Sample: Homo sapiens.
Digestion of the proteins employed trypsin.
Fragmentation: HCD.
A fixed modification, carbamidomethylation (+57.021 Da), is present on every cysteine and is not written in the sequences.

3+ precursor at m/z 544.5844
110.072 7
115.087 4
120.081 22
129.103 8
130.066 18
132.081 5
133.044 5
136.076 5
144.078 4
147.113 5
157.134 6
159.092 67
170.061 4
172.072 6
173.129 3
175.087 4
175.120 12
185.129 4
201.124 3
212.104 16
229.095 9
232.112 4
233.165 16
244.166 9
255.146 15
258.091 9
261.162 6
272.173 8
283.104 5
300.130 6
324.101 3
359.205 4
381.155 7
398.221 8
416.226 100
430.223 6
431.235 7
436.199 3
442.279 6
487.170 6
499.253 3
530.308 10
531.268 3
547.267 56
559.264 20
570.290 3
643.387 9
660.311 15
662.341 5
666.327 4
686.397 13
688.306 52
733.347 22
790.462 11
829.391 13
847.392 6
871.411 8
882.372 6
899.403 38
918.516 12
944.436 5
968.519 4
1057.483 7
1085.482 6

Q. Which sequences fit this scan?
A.
1) RSWEEPNWMGSPR: 99%

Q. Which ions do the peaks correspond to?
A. imm W 159.092; y1 175.120; internal-PN 212.104; y2-NH3 255.146; y2 272.173; y3 359.205; y4 416.226; b3 430.223; a4 531.268; y5 547.267; b4 559.264; a5 660.311; b5 688.306; y6 733.347; y7 847.392; a7 871.411; b7-NH3 882.372; b7 899.403; y8 944.436; a8 1057.483; b8 1085.482